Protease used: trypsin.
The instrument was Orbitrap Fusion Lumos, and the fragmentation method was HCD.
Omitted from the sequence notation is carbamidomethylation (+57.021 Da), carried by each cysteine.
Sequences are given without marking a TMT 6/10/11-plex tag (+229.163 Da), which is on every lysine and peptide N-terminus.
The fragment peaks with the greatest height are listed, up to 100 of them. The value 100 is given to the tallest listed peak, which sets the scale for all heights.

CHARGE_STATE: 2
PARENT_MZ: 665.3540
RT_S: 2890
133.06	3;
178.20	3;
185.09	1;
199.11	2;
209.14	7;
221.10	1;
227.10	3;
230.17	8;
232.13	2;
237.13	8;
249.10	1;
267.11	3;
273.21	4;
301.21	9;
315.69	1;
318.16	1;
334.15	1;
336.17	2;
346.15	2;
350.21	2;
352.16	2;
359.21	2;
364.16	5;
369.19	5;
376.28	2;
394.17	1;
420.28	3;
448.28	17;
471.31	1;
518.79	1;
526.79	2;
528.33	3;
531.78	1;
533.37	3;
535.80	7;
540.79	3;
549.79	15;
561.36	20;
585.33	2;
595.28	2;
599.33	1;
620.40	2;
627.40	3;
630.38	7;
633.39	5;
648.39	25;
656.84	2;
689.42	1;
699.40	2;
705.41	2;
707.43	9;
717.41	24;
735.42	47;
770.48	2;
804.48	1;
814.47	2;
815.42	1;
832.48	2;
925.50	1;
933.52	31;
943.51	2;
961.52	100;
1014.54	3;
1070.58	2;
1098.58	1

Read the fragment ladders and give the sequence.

Neutral precursor mass: 1328.693 Da, from m/z 665.3540 at charge 2+.

y ions: C-terminus first, starting mass water plus a proton (19.018):
y1 133.06: +114.04 = N
y2 232.13: +99.07 = V
y3 369.19: +137.06 = H
y5 595.28: +226.09 = maybe E + P; order not shown
Whole peptide (MH+) minus the last y ion: 734.42 = residues not identified by this step

b ladder as read from the N-terminus, with a proton (1.007) as the base:
b1 301.21: +300.20 = A with the terminal +229.16
b2 448.28: +147.07 = F
b3 561.36: +113.08 = L/I
b4 648.39: +87.03 = S
b5 735.42: +87.03 = S
b6 832.48: +97.06 = P
b7 961.52: +129.04 = E
b8 1098.58: +137.06 = H
MH+ less water exceeds the last b ion by 213.11, corresponding to maybe G + R, or N + V; order not shown

AFLSSPEHVN, calculated mass 1328.693 Da, is the peptide that was matched. The steps do not tell L from I, so the letters chosen there are not shown by the ladders.

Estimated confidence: firm, 99%
Matched peaks: 133.06: y(1), 232.13: y(2), 369.19: y(3), 595.28: y(5), 301.21: b(1), 448.28: b(2), 561.36: b(3), 648.39: b(4), 735.42: b(5), 832.48: b(6), 961.52: b(7), 1098.58: b(8), 549.79: b(8)++, 599.33: b(9)++, 352.16: y(3)-NH3, 630.38: b(4)-H2O, 717.41: b(5)-H2O, 814.47: b(6)-H2O, 943.51: b(7)-H2O, 540.79: b(8)-H2O++, 273.21: a(1), 420.28: a(2), 533.37: a(3), 620.40: a(4), 707.43: a(5), 804.48: a(6), 933.52: a(7), 1070.58: a(8), 656.84: p-NH3++, 185.09: internal-SP, 199.11: internal-PE-CO, 209.14: internal-HV-CO, 227.10: internal-PE, 237.13: internal-HV, 249.10: internal-EH-H2O, 267.11: internal-EH, 346.15: internal-PEH-H2O, 364.16: internal-PEH, 230.17: tag ion